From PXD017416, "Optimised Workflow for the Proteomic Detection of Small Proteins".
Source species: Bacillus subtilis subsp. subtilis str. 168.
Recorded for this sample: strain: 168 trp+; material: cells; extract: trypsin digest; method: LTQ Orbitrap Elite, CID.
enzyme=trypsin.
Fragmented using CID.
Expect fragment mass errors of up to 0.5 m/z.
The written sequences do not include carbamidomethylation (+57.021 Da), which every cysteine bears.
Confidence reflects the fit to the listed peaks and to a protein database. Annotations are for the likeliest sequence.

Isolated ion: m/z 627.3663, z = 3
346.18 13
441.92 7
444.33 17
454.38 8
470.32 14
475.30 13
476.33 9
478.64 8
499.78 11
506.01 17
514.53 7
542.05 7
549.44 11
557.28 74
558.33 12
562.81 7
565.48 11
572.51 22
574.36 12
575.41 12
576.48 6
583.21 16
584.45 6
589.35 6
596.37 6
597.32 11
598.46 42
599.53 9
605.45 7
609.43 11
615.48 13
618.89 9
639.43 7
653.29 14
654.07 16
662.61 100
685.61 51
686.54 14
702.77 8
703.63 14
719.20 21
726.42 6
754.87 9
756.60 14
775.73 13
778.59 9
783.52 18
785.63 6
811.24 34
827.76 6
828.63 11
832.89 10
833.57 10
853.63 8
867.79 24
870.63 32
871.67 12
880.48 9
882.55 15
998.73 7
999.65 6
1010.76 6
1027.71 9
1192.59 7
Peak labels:
  572.51 y5
  685.61 y6 +I
  756.60 y7 +A
  870.63 y8 +N
  998.73 y9 +Q
  499.78 y9(2+)
  549.44 y10(2+) +V
  662.61 y12(2+) +PE
  557.28 b5
  882.55 b8 +PEV
  441.92 b8(2+)
  1010.76 b9 +Q
  506.01 b9(2+)
  562.81 b10(2+) +N
  598.46 b11(2+) +A
  775.73 b14(2+) +IQI
  811.24 b15(2+) +A
  867.79 b16(2+) +L
  853.63 y8-NH3
  589.35 b11-H2O(2+)
  444.33 b4 or y4
  719.20 y13(2+) or b13(2+)
  783.52 b7 or y14(2+)
  558.33 b5 isotope
  686.54 y6 isotope
  871.67 y8 isotope
Proposed sequence: SKVELPEVQNAIQIALK (prob. 0.99)
Monoisotopic mass: 1879.0779 Da | Mass error: -0.4 ppm | Share of listed intensity explained: 62% | Backbone bonds with an ion: 10 of 16 | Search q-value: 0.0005 | Organism: Bacillus subtilis